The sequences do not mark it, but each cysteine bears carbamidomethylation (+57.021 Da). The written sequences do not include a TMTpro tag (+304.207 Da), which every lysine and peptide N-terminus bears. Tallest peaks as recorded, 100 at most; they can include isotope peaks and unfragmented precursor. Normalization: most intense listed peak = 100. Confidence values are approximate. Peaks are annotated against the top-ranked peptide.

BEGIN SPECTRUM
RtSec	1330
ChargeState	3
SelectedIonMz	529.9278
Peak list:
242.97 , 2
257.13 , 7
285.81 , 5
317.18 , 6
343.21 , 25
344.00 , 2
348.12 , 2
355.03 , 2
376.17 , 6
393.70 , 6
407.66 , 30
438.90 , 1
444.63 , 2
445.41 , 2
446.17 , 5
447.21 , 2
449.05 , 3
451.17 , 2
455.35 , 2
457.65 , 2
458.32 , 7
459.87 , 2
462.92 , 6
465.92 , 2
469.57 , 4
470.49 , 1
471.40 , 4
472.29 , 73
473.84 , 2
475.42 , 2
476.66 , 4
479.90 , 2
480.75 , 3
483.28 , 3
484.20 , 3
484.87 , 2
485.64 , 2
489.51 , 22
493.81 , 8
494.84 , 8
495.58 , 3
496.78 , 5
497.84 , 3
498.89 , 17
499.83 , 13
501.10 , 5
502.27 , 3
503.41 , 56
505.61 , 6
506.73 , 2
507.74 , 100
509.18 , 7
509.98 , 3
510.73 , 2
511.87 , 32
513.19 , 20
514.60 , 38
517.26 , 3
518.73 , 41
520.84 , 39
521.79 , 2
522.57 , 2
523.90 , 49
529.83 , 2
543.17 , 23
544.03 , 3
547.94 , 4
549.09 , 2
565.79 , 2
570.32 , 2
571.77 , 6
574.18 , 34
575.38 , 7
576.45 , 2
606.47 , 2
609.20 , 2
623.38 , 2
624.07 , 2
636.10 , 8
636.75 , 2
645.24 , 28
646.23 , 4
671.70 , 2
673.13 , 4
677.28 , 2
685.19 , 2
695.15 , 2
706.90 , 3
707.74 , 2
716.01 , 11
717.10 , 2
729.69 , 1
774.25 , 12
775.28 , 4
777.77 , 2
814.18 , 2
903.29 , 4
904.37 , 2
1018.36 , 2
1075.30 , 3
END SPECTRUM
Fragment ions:
317.18,y3
446.17,y4
574.18,y6
645.24,y7
774.25,y8
903.29,y9
1018.36,y10
1075.30,y11
376.17,b1
513.19,b2
570.32,b3
343.21,b4 2+
407.66,b5 2+
472.29,b6 2+
507.74,b7 2+
543.17,b8 2+
571.77,b9 2+
636.10,b10 2+
671.70,b11 2+
498.89,b7-H2O 2+
523.90,prec-H2O 3+
447.21,y4 isotope
575.38,y6 isotope
646.23,y7 isotope
775.28,y8 isotope
904.37,y9 isotope
Potential peptides:
#1 AHGDEEAAGEAAR: confident
Modifications: only the fixed ones; Monoisotopic mass: 1586.7610 Da; Precursor error: +0.4 ppm; Share of listed intensity explained: 51%; Bonds covered: 11 of 12; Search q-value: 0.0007; Source protein: Exocyst complex component 3-like protein 2 (EXOC3L2, Q2M3D2); Organism: Homo sapiens; Observed mass: 1586.762 Da; Order taken from the database: A12-R13

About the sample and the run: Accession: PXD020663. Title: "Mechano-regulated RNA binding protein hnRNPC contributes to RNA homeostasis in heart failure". Taxon: Homo sapiens. Protease used: trypsin. Measured on Orbitrap Fusion Lumos (CID). Low-resolution MS/MS; allow 0.5 m/z on fragment masses.